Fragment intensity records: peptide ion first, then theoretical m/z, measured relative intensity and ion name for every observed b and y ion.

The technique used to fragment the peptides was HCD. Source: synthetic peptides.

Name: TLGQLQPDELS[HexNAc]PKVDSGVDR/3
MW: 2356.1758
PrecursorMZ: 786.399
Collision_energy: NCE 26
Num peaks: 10
175.12 39 y1
215.14 95 b2
272.16 14 b3
400.22 53 b4
513.30 57 b5
533.27 79 y5
641.36 100 b6
648.29 15 y6
853.44 18 b8
972.51 38 y9

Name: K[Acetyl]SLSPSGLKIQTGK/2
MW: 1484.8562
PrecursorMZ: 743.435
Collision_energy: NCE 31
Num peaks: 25
147.11 5 y1
204.13 6 y2
258.14 39 b2
305.18 13 y3
371.23 25 b3
433.24 8 y4
458.26 17 b4
514.81 16 y10++
546.32 11 y5
555.31 1 b5
558.32 11 y11++
614.87 7 y12++
658.38 6 y13++
674.42 11 y6
787.50 3 y7
812.45 2 b8
844.53 9 y8
931.56 9 y9
940.55 1 b9
1028.61 100 y10
1053.63 5 b10
1115.64 39 y11
1181.69 5 b11
1228.73 20 y12
1315.76 11 y13

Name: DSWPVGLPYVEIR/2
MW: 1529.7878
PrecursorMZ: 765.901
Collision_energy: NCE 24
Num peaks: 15
175.12 2 y1
288.20 3 y2
389.15 7 b3
417.25 3 y3
486.20 5 b4
571.83 100 y10++
585.27 3 b5
642.29 3 b6
664.87 21 y11++
755.37 8 b7
776.43 57 y6
889.51 6 y7
946.54 29 y8
1045.60 8 y9
1142.66 51 y10

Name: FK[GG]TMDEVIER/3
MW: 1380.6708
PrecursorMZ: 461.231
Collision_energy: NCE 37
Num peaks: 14
175.12 52 y1
209.13 3 y3++
304.16 36 y2
390.21 10 b2
417.25 100 y3
491.26 10 b3
516.31 33 y4
604.29 2 b9++
622.30 2 b4
645.36 10 y5
737.33 6 b5
760.38 9 y6
866.37 5 b6
992.47 1 y8

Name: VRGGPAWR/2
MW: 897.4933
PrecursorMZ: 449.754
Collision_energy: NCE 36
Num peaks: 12
175.12 79 y1
256.18 9 b2
265.15 5 y4++
361.20 4 y2
370.22 14 b4
400.22 10 y7++
432.24 14 y3
529.29 13 y4
538.31 76 b6
586.31 19 y5
643.33 100 y6
724.39 18 b7

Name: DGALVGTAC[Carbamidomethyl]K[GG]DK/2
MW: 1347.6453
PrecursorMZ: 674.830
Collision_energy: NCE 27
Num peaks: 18
173.06 7 b2
244.09 50 b3
262.14 2 y2
357.18 38 b4
447.21 1 y7++
456.25 13 b5
496.75 6 y8++
504.28 2 y3
513.27 2 b6
553.29 7 y9++
588.81 1 y10++
617.32 2 y11++
664.31 7 y4
735.35 9 y5
836.39 13 y6
893.41 100 y7
992.48 44 y8
1105.57 5 y9

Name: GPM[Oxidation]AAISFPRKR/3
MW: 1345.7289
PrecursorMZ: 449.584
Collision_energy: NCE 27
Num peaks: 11
155.08 10 b2
175.12 7 y1
302.12 6 b3
352.22 2 y5++
373.15 4 b4
395.74 7 y6++
444.19 2 b5
452.28 21 y7++
487.80 42 y8++
523.32 100 y9++
596.83 63 y10++

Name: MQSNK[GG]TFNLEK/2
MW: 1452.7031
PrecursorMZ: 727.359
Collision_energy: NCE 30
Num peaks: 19
147.11 21 y1
260.11 58 b2
276.16 19 y2
347.14 12 b3
389.24 14 y3
497.27 4 y7++
503.28 24 y4
554.29 3 y8++
597.81 10 y9++
650.35 26 y5
661.84 10 y10++
703.32 8 b5
751.40 50 y6
804.37 3 b6
993.54 22 y7
1107.58 22 y8
1178.56 8 b9
1194.61 100 y9
1322.67 6 y10

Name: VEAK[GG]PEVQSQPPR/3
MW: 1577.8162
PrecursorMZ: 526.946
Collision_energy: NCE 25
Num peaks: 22
185.12 8 y3++
229.12 78 b2
272.17 8 y2
300.16 16 b3
356.69 7 y6++
369.22 100 y3
434.23 13 b7++
497.28 24 y4
498.26 10 b8++
519.27 70 y9++
541.78 8 b9++
542.29 35 b4
584.32 90 y5
605.81 6 b10++
640.34 42 y10++
675.86 71 y11++
712.37 45 y6
740.38 15 y12++
768.39 19 b6
811.44 16 y7
867.46 20 b7
1037.54 99 y9

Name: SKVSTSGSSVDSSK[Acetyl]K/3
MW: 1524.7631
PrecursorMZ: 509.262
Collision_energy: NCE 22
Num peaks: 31
147.11 2 y1
159.11 3 y2++
216.13 7 b2
246.14 1 y4++
303.66 8 y5++
315.20 2 b3
317.22 2 y2
353.19 10 y6++
367.69 3 b8++
396.71 7 y7++
404.25 7 y3
411.20 5 b9++
440.22 4 y8++
460.74 6 b10++
468.74 2 y9++
491.28 24 y4
512.25 2 y10++
518.25 10 b11++
561.77 2 b12++
562.78 2 y11++
590.31 3 b6
606.31 100 y5
647.34 6 b7
655.83 3 y13++
705.38 18 y6
734.37 9 b8
792.41 9 y7
821.40 20 b9
879.44 1 y8
920.47 4 b10
936.46 1 y9

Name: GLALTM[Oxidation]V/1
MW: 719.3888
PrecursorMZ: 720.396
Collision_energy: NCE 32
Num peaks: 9
171.11 25 b2
242.15 96 b3
265.12 76 y2
355.23 13 b4
366.17 100 y3
456.28 22 b5
479.25 15 y4
550.29 8 y5
603.32 7 b6